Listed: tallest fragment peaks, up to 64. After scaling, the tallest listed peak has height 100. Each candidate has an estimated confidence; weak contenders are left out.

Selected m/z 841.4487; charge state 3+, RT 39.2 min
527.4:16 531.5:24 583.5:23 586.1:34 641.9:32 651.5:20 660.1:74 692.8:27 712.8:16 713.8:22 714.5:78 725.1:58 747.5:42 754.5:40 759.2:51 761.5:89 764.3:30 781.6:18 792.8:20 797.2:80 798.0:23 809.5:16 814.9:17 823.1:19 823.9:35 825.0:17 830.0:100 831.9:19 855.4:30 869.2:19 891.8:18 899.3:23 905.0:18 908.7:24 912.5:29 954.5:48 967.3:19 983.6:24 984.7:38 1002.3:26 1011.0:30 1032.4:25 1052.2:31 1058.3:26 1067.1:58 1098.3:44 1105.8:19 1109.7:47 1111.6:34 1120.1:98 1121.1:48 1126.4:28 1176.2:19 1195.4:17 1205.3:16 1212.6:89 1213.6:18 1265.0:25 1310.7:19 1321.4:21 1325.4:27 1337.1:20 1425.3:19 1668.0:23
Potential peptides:
  PGEPESKPEFVLNNGNVNNLLLK	0.99
Mods: none | Formula: C112H180N30O36 | Calculated monoisotopic mass: 2521.3177 Da | Bond coverage: 6 of 22 | Protein: Uncharacterized protein YehS (DUF1456 family) (C8U37_12716, A0A2T5I9Z4) | Protein's organism: Trichococcus patagoniensis | Measured neutral mass: 2521.324 Da
Peak identities:
712.8,b13^2 or y13^2
714.5,y6
725.1,b7
855.4,b16^2
899.3,y16^2
905.0,b17^2
984.7,y9
1098.3,b10 or y10
1120.1,y20^2
1212.6,y11
1213.6,y11 iso1
1310.7,b12

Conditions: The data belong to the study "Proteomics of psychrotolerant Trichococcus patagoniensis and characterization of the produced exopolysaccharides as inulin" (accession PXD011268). The sample was obtained from Trichococcus patagoniensis. The sample: strain: DSM 18806T; material: cells; treatment: growth at 30 °C; extract: French press lysate, in-gel tryptic digest; fraction: gel slice d. Enzymatic digestion was performed using trypsin. Spectra were recorded on LTQ Orbitrap using CID fragmentation. The fragment scans are low resolution (about ±0.5 m/z).